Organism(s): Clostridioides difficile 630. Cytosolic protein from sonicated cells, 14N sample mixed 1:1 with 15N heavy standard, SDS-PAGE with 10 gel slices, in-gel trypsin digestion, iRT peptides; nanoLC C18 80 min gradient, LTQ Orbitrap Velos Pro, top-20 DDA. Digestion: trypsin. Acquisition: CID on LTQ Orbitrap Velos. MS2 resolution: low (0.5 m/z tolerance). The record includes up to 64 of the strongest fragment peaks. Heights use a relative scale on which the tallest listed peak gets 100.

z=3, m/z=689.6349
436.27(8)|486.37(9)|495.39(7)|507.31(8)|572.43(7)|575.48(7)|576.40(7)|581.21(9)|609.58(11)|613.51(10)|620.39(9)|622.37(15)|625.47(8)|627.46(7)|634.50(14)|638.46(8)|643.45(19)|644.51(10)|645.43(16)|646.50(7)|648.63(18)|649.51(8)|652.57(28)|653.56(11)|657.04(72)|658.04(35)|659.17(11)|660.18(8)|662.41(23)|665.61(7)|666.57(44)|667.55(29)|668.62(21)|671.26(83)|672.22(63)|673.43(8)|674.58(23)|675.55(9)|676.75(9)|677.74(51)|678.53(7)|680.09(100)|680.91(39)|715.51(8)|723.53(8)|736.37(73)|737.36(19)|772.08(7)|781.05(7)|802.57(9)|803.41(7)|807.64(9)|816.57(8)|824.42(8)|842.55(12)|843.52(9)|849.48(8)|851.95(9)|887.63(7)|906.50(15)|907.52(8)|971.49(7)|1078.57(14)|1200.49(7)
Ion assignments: y_4 (436.27), y_5 (507.31), y_6 (622.37), y_7 (736.37), y_8 (849.48), y_9 (906.50), y_11 (1078.57), y_12^2+ (613.51), y_14^2+ (715.51), b_6 (638.46), b_8 (842.55), b_9^2+ (495.39), b_11^2+ (581.21), b_13^2+ (666.57), b_14^2+ (723.53), b_15^2+ (781.05), b_16^2+ (816.57), b_17^2+ (851.95), b_18^2+ (887.63), b_6-H2O (620.39), b_8-H2O (824.42), b_9-H2O (971.49), b_11-H2O^2+ (572.43), b_12-H2O (1200.49), b_15-H2O^2+ (772.08), b_16-H2O^2+ (807.64), y_7 M+1 (737.36), y_9 M+1 (907.52)
Candidate: ENGHTVGFM(+15.99)GDGINDAAAM(+15.99)K, probability 99%
Mods: oxidation on M9 and oxidation on M19 | Chemical formula: C84H131N25O32S2 | Bond coverage: 11 of 19 | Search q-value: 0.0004 | Species: Clostridioides difficile | Neutral mass: 2065.883 Da | Stretches of unproven order: E1-V6, G7-F8, G10-D11, M19-K20